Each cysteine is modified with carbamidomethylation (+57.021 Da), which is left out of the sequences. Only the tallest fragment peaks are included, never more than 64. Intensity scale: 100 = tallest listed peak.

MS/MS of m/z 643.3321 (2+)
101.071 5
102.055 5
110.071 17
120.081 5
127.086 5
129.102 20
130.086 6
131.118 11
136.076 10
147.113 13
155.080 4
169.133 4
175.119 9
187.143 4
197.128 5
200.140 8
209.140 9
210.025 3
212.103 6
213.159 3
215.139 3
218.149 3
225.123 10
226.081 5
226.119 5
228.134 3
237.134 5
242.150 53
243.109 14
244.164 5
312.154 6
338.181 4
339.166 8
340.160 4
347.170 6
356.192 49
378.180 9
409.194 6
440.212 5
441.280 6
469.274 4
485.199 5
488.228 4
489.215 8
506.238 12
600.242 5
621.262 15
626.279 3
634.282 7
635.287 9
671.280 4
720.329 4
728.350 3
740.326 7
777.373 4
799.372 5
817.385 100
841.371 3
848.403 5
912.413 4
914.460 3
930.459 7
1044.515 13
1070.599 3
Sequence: IQNIPVDQCAK (prob. 0.99)
Modified residues: only the fixed ones | Chemical formula: C54H92N16O18S | Calculated mass: 1284.6496 Da | Error: +0.0 ppm | Backbone bonds with an ion: 9 of 10 | Peptide ends: one end was not made by the enzyme
Peak assignments: 147.113 y1; 218.149 y2; 378.180 y3; 506.238 y4; 621.262 y5; 720.329 y6; 817.385 y7; 409.194 y7++; 930.459 y8; 1044.515 y9; 242.150 b2; 356.192 b3; 469.274 b4; 129.102 y1-H2O; 130.086 y1-NH3; 200.140 y2-H2O; 488.228 y4-H2O; 489.215 y4-NH3; 799.372 y7-H2O; 225.123 b2-NH3; 338.181 b3-H2O; 339.166 b3-NH3; 441.280 a4; 169.133 int PV-CO; 197.128 int PV; 228.134 int NI; 243.109 int QN; 312.154 int PVD; 440.212 int PVDQ; 600.242 int PVDQC; 671.280 int PVDQCA; 101.071 Q immonium

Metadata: Species: Dreissena rostriformis bugensis. Recorded for this sample: material: digestive gland. Digestion of the proteins employed trypsin. These spectra were measured on Q Exactive HF-X.